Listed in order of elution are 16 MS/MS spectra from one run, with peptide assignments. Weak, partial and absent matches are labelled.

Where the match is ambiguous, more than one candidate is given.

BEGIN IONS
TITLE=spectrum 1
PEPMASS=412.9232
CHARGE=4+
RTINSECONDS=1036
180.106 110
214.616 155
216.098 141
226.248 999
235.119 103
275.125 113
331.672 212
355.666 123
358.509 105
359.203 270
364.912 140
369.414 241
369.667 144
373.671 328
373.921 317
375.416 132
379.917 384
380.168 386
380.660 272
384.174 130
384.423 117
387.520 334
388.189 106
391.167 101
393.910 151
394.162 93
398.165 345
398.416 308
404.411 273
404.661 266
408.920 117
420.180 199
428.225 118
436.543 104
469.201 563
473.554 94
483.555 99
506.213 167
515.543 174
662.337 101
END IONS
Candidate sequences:
* NEFSHHHPHS[Phospho]PSR, probability 90%
Calculated monoisotopic mass: 1647.6692 Da; Protein's organism: Arabidopsis thaliana
Peaks accounted for: 180.106 = y3^2, 214.616 = y4-H3PO4^2, 216.098 = a2, 331.672 = y6-H3PO4^2, 359.203 = y3, 380.660 = y6^2, 391.167 = b3, 420.180 = y10^3, 428.225 = y4-H3PO4, 469.201 = y11^3, 662.337 = y6-H3PO4

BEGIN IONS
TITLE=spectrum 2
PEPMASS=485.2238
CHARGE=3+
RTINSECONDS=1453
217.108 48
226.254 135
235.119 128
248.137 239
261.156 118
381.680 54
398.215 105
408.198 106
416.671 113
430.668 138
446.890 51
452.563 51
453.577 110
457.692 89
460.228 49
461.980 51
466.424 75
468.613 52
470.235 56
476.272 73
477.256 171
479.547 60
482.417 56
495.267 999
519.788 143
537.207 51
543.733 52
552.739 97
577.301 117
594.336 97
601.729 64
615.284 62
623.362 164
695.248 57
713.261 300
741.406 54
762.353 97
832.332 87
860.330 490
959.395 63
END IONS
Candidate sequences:
* SRS[Phospho]TSNFVPHGGK, probability 30%
* S[Phospho]RSTSNFVPHGGK, probability 25%
* SRST[Phospho]SNFVPHGGK, probability 20%
* SRSTS[Phospho]NFVPHGGK, probability 10%
These differ only in where the modification sits.
Peaks accounted for, assuming the first: 235.119 = int PH, 248.137 = y5^2, 261.156 = y3, 381.680 = b7-H3PO4^2, 398.215 = y4, 430.668 = b7^2, 452.563 = precursor-H3PO4^3, 479.547 = precursor-NH3^3, 495.267 = y5, 594.336 = y6, 615.284 = b6-H3PO4, 695.248 = b6-H2O, 713.261 = b6, 741.406 = y7, 762.353 = b7-H3PO4, 832.332 = a7, 860.330 = b7, 959.395 = b8

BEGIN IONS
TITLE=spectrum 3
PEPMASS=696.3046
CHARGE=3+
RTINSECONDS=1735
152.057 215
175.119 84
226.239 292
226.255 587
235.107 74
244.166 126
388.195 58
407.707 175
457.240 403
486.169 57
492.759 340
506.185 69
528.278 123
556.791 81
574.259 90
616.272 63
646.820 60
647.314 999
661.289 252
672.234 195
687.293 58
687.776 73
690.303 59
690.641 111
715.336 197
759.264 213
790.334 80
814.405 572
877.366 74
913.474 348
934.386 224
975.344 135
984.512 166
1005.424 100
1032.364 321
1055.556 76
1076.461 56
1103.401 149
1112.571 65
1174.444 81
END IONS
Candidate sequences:
* ERQETAVVAAGSESGES[Phospho]GSR, probability 55%
* ERQETAVVAAGSESGESGS[Phospho]R, probability 45%
These differ only in where the modification sits.
Protein's organism: Arabidopsis thaliana
Peaks accounted for, assuming the first: 175.119 = y1, 388.195 = y4-H3PO4, 407.707 = b7^2, 457.240 = b8^2, 486.169 = y4, 492.759 = b9^2, 528.278 = b10^2, 556.791 = b11^2, 574.259 = y6-H3PO4, 661.289 = y7-H3PO4, 672.234 = y6, 690.303 = precursor-H2O^3, 690.641 = precursor-H2O^3 M+1, 715.336 = b6, 759.264 = y7, 790.334 = y8-H3PO4, 814.405 = b7, 877.366 = y9-H3PO4, 913.474 = b8, 934.386 = y10-H3PO4, 975.344 = y9, 984.512 = b9, 1005.424 = y11-H3PO4, 1032.364 = y10, 1055.556 = b10, 1076.461 = y12-H3PO4, 1103.401 = y11, 1112.571 = b11, 1174.444 = y12

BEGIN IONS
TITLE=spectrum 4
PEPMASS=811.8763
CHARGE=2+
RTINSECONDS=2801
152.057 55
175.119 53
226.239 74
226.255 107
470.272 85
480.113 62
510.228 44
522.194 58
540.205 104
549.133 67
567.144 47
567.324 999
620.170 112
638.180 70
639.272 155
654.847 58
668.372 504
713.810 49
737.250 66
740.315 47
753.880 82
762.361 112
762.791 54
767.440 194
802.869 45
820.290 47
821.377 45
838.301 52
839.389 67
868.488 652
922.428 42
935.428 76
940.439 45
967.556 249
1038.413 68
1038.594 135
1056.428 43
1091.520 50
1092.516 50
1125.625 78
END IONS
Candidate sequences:
* ESS[Phospho]GGSAVTVTPPPTR, probability 80%
* ES[Phospho]SGGSAVTVTPPPTR, probability 20%
These differ only in where the modification sits.
Protein's organism: Arabidopsis thaliana
Peaks accounted for, assuming the first: 175.119 = y1, 470.272 = y4, 480.113 = b5-H2O, 567.144 = b6-H2O, 567.324 = y5, 638.180 = b7-H2O, 654.847 = y14-H3PO4^2, 668.372 = y6, 737.250 = b8-H2O, 767.440 = y7, 802.869 = precursor-H2O^2, 838.301 = b9-H2O, 868.488 = y8, 967.556 = y9, 1038.413 = b11-H2O, 1038.594 = y10, 1056.428 = b11, 1125.625 = y11

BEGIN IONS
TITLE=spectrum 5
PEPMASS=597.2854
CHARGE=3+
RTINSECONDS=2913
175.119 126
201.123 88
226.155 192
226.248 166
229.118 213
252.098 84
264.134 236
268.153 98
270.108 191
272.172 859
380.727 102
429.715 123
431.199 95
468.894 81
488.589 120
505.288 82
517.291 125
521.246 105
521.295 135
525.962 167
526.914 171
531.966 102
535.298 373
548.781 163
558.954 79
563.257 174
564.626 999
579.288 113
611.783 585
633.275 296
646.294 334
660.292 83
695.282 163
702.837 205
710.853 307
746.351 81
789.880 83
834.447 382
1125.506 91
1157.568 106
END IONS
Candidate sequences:
* LDAPRPTT[Phospho]PKPPS[Phospho]PR, probability 75%
* LDAPRPT[Phospho]TPKPPS[Phospho]PR, probability 15%
These differ only in where the modification sits.
Peaks accounted for, assuming the first: 175.119 = y1, 201.123 = a2, 226.155 = int PK, 229.118 = b2, 268.153 = b5-H2O^2, 272.172 = y2, 380.727 = y7-H3PO4^2, 429.715 = y7^2, 521.246 = y13^3, 535.298 = b5-H2O, 564.626 = precursor-H3PO4^3, 579.288 = b10^2, 633.275 = y5, 710.853 = b13-H3PO4^2, 834.447 = b8-H3PO4, 1157.568 = b10

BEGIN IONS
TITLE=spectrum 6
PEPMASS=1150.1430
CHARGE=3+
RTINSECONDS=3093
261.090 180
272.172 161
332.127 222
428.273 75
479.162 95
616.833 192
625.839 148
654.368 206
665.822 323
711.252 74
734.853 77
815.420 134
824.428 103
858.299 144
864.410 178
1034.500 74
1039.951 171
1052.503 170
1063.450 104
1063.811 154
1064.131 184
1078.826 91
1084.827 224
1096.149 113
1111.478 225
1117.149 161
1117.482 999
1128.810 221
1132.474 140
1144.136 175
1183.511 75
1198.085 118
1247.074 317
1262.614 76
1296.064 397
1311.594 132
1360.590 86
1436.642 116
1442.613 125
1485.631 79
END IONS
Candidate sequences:
* MEAM[Oxidation]SYEPETNAPSS[Phospho]PYHPAGNRT[Phospho]PERPR, probability 85%
Calculated monoisotopic mass: 3447.4051 Da
Peaks accounted for: 261.090 = b2, 272.172 = y2, 332.127 = b3, 428.273 = y3, 479.162 = b4, 616.833 = y11-H3PO4^2, 654.368 = y5, 665.822 = y11^2, 711.252 = b6-H2O, 815.420 = y14-H3PO4^2, 858.299 = b7, 864.410 = y14^2, 1039.951 = y17^2, 1063.450 = y27^3, 1117.482 = precursor-H3PO4^3, 1128.810 = precursor-CH4SO^3, 1144.136 = precursor-H2O^3, 1247.074 = y22-H3PO4^2, 1296.064 = y22^2, 1311.594 = y23-H3PO4^2, 1360.590 = y23^2, 1436.642 = y25-H3PO4^2, 1485.631 = y25^2

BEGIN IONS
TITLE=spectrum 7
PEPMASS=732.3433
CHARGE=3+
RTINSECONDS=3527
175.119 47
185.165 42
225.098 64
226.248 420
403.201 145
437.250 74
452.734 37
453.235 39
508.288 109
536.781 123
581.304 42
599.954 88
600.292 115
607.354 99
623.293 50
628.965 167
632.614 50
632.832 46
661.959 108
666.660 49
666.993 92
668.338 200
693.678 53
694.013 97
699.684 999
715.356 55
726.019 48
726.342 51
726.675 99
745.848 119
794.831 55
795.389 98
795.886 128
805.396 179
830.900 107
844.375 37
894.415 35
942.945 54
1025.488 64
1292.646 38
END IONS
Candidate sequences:
* VLSHAVSESDVS[Phospho]VHSTFASR, probability 98%
Calculated monoisotopic mass: 2194.0056 Da
Peaks accounted for: 175.119 = y1, 185.165 = a2, 225.098 = int SH, 403.201 = y7^2, 437.250 = b4, 452.734 = y8^2, 453.235 = y8^2 M+1, 508.288 = b5, 536.781 = y10-H3PO4^2, 581.304 = y5, 607.354 = b6, 632.614 = y17^3, 668.338 = y6, 699.684 = precursor-H3PO4^3, 715.356 = b14-H3PO4^2, 726.342 = precursor-H2O^3, 726.675 = precursor-H2O^3 M+1, 745.848 = y14-H3PO4^2, 794.831 = y14^2, 795.389 = y15-H3PO4^2, 795.886 = y15-H3PO4^2 M+1, 805.396 = y7, 830.900 = y16-H3PO4^2, 844.375 = y15^2, 942.945 = y18-H3PO4^2, 1025.488 = b10, 1292.646 = b13-H3PO4

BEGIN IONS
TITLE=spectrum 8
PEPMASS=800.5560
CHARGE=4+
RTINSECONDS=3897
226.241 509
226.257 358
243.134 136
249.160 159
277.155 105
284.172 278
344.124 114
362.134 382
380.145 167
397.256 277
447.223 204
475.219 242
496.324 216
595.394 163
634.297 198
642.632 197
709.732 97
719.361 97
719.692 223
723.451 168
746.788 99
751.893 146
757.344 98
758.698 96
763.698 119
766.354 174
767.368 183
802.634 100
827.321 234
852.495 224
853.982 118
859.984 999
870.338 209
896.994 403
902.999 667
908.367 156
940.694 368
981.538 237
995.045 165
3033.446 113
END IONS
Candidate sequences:
* ESYLEGDDHDS[Phospho]DDEDDDDAEEQVVIHK, probability 85%
Calculated monoisotopic mass: 3198.1946 Da
Peaks accounted for: 243.134 = int LE, 249.160 = int YL-CO, 277.155 = int YL, 284.172 = y2, 362.134 = b3-H2O, 380.145 = b3, 397.256 = y3, 475.219 = b4-H2O, 496.324 = y4, 595.394 = y5, 723.451 = y6, 802.634 = y20^3, 852.495 = y7, 859.984 = y22^3, 902.999 = y23^3, 940.694 = y24^3, 981.538 = y8, 995.045 = y25^3

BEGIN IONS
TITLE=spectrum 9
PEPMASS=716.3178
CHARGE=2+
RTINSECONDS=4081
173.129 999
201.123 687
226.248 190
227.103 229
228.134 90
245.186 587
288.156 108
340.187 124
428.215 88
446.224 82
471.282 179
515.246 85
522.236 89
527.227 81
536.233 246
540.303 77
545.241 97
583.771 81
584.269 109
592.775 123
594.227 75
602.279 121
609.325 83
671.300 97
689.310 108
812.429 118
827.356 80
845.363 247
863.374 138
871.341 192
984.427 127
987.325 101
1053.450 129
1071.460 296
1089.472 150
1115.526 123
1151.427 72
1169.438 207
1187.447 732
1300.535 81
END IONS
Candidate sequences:
* TVSGTSSSSS[Phospho]PELI, probability 50%
* TVSGTS[Phospho]SSSSPELI, probability 20%
* TVSGTSS[Phospho]SSSPELI, probability 15%
* TVSGTSSSS[Phospho]SPELI, probability 5%
These differ only in where the modification sits.
Peaks accounted for, assuming the first: 173.129 = a2, 201.123 = b2, 227.103 = int PE, 245.186 = y2, 288.156 = b3, 340.187 = int PEL, 428.215 = b5-H2O, 446.224 = b5, 471.282 = y4, 515.246 = b6-H2O, 540.303 = y5-H3PO4, 602.279 = b7-H2O, 689.310 = b8-H2O, 863.374 = b10-H3PO4, 1089.472 = b12-H3PO4, 1169.438 = b12-H2O, 1187.447 = b12, 1300.535 = b13

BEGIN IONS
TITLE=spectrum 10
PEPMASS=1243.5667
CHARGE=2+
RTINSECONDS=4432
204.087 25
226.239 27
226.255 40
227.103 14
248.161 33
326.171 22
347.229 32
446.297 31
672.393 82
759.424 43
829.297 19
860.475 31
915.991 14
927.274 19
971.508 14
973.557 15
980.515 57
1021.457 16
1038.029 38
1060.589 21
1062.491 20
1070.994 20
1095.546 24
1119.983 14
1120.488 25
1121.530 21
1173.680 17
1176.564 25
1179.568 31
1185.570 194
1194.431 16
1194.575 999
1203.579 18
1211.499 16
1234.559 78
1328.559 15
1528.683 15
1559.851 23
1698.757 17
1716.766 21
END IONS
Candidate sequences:
* [Acetyl]-SS[Phospho]DDERDEKELSLTSPEVVTK, probability 60%
* [Acetyl]-S[Phospho]SDDERDEKELSLTSPEVVTK, probability 40%
These differ only in where the modification sits.
Protein's organism: Arabidopsis thaliana
Peaks accounted for, assuming the first: 227.103 = int PE, 248.161 = y2, 326.171 = int PEV, 347.229 = y3, 446.297 = y4, 672.393 = y6, 759.424 = y7, 829.297 = b7-H3PO4, 860.475 = y8, 915.991 = y16^2, 927.274 = b7, 971.508 = y17-H2O^2, 973.557 = y9, 980.515 = y17^2, 1021.457 = b18-H3PO4^2, 1038.029 = y18^2, 1060.589 = y10, 1070.994 = b19-H3PO4^2, 1095.546 = y19^2, 1119.983 = b19^2, 1120.488 = b19^2 M+1, 1121.530 = b20-H3PO4^2, 1173.680 = y11, 1194.575 = precursor-H3PO4^2, 1234.559 = precursor-H2O^2, 1328.559 = b11-H3PO4, 1528.683 = b13-H3PO4, 1559.851 = y14, 1716.766 = b15-H3PO4

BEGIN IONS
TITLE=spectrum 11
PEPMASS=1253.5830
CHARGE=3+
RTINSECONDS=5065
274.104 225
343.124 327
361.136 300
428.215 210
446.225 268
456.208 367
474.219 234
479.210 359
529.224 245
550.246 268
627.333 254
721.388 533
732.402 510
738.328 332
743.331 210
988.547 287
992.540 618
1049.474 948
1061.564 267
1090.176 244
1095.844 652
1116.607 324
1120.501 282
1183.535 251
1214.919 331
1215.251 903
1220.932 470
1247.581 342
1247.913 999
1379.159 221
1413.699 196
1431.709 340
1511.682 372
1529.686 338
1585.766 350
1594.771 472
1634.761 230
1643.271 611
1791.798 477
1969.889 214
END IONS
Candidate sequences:
* SGESLPQTSDLGNHSNTTTGGSS[Phospho]PLHQSAAGISLVDR, probability 25%
* SGESLPQTSDLGNHS[Phospho]NTTTGGSSPLHQSAAGISLVDR, probability 10%
* SGESLPQTSDLGNHSNTTTGGS[Phospho]SPLHQSAAGISLVDR, probability 5%
These differ only in where the modification sits.
Peaks accounted for, assuming the first: 274.104 = b3, 343.124 = b4-H2O, 361.136 = b4, 446.225 = a5, 456.208 = b5-H2O, 474.219 = b5, 529.224 = int PQTSD, 627.333 = y12^2, 732.402 = y14^2, 988.547 = y10, 1116.607 = y11, 1220.932 = precursor-H3PO4^3, 1247.581 = precursor-H2O^3, 1247.913 = precursor-NH3^3, 1379.159 = y27^2, 1634.761 = y32-NH3^2, 1643.271 = y32^2

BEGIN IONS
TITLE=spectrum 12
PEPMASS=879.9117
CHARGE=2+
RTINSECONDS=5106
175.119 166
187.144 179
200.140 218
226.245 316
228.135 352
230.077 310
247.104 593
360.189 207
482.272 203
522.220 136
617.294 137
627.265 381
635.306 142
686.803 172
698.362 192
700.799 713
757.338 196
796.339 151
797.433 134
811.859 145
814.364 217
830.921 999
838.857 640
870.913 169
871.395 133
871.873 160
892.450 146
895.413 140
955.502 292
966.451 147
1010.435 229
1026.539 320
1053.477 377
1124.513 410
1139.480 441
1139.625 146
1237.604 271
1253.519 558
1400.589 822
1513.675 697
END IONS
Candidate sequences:
* FTDSALASAVFS[Phospho]PTHK, probability 85%
Calculated monoisotopic mass: 1757.8026 Da
Peaks accounted for: 482.272 = y4, 522.220 = b5, 617.294 = b6-H2O, 635.306 = b6, 698.362 = y6-H3PO4, 796.339 = y6, 797.433 = y7-H3PO4, 830.921 = precursor-H3PO4^2, 871.395 = precursor-NH3^2, 895.413 = y7, 955.502 = y9-H3PO4, 966.451 = y8, 1026.539 = y10-H3PO4, 1053.477 = y9, 1124.513 = y10, 1139.625 = y11-H3PO4, 1237.604 = y11
Probably mixed in: NLDQEHC[Carbamidomethyl]LENFLNN [z=2] - 228.135 = b2, 247.104 = y2, 360.189 = y3, 1010.435 = b8, 1139.480 = b9, 1253.519 = b10, 1400.589 = b11, 1513.675 = b12

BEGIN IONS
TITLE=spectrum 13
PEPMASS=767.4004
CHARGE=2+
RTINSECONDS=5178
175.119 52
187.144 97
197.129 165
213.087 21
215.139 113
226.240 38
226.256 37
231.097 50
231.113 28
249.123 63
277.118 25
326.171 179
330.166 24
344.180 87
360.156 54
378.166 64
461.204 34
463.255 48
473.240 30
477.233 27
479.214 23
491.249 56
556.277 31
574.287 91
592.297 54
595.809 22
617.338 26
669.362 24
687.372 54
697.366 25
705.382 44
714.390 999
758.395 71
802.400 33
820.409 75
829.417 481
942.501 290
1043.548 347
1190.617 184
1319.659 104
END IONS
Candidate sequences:
* LTEFTLDPTNNLR, probability 99%
Calculated monoisotopic mass: 1532.7835 Da
Peaks accounted for: 175.119 = y1, 187.144 = a2, 197.129 = b2-H2O, 213.087 = int DP, 215.139 = b2, 231.097 = int TE, 231.113 = int FT-H2O, 249.123 = int FT, 277.118 = int EF, 326.171 = b3-H2O, 330.166 = int TLD, 344.180 = b3, 360.156 = int TEF-H2O, 378.166 = int TEF, 463.255 = a4, 473.240 = b4-H2O, 477.233 = int FTLD, 479.214 = int TEFT, 491.249 = b4, 574.287 = b5-H2O, 592.297 = b5, 595.809 = y10^2, 617.338 = y5, 687.372 = b6-H2O, 697.366 = y6-NH3, 705.382 = b6, 714.390 = y6, 758.395 = precursor-H2O^2, 802.400 = b7-H2O, 820.409 = b7, 829.417 = y7, 942.501 = y8, 1043.548 = y9, 1190.617 = y10, 1319.659 = y11

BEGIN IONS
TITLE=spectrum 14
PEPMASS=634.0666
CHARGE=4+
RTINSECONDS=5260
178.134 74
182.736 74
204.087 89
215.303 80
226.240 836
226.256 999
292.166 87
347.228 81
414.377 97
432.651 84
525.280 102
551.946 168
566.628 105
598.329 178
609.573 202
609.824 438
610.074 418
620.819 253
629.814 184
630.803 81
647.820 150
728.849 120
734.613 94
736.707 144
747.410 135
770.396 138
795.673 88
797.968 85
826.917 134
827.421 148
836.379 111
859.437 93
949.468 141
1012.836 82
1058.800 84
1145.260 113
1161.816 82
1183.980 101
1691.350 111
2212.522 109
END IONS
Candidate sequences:
* KVS[Phospho]FKPNPVTDYKLENMDISK, probability 90%
Calculated monoisotopic mass: 2532.2335 Da
Peaks accounted for: 347.228 = y3, 566.628 = b14^3, 598.329 = b11-H3PO4^2, 609.573 = precursor-H3PO4^4, 609.824 = precursor-H3PO4^4 M+1, 610.074 = precursor-H3PO4^4 M+2, 620.819 = y10^2, 629.814 = precursor-NH3^4, 728.849 = b12^2, 826.917 = y14^2, 827.421 = y14^2 M+1, 836.379 = y7, 949.468 = y8

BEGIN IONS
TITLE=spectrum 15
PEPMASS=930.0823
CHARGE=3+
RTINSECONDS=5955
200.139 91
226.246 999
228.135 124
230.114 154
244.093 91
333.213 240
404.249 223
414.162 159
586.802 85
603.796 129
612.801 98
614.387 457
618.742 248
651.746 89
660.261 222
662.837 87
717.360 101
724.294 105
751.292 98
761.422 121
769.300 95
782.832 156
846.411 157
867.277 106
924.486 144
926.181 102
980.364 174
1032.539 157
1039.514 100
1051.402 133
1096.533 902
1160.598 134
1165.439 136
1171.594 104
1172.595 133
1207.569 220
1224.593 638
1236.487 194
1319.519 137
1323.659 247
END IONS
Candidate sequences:
* AGDST[Phospho]PEELANATQVQGDYM[Oxidation]PIASVK, probability 65%
* AGDS[Phospho]TPEELANATQVQGDYM[Oxidation]PIASVK, probability 35%
These differ only in where the modification sits.
Protein's organism: Arabidopsis thaliana
Peaks accounted for, assuming the first: 200.139 = int QV-CO, 228.135 = int QV, 230.114 = int TQ, 244.093 = b3, 333.213 = y3, 404.249 = y4, 414.162 = b5-H3PO4, 603.796 = y11-H2O^2, 612.801 = y11^2, 614.387 = y6, 717.360 = y13-H2O^2, 761.422 = y7, 769.300 = b8-H3PO4, 867.277 = b8, 924.486 = y8, 980.364 = b9, 1032.539 = y10-CH4SO, 1039.514 = y9, 1051.402 = b10, 1096.533 = y10, 1160.598 = y11-CH4SO, 1165.439 = b11, 1207.569 = y11-NH3, 1224.593 = y11, 1236.487 = b12, 1319.519 = b13-H2O, 1323.659 = y12

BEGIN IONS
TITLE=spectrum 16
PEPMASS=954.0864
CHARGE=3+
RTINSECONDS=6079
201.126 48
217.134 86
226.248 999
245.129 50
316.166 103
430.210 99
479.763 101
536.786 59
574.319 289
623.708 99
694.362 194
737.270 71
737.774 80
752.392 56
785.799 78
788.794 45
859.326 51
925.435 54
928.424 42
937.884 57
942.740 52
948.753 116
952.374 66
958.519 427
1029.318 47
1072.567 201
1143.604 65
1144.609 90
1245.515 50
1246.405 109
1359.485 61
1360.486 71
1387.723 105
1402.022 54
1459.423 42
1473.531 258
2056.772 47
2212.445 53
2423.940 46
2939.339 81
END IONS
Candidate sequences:
* Y[Phospho]QSHSFDDGEINPFANPTSVPAATSK, probability 80%
Peaks accounted for: 217.134 = int PF-CO, 245.129 = int PF, 316.166 = int PFA, 430.210 = int NPFA, 479.763 = y10^2, 536.786 = y11^2, 574.319 = y6, 623.708 = b10^2, 694.362 = y14^2, 737.270 = b12^2, 737.774 = b12^2 M+1, 785.799 = b13^2, 859.326 = b14^2, 958.519 = y10, 1072.567 = y11, 1143.604 = y12, 1144.609 = y12 M+1, 1246.405 = b10, 1359.485 = b11, 1360.486 = b11 M+1, 1387.723 = y14, 1473.531 = b12

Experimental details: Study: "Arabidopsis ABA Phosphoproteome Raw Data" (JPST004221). The biological material was derived from Arabidopsis thaliana. The peptides result from digestion with trypsin. Fragment spectra were generated by HCD and measured on Q Exactive.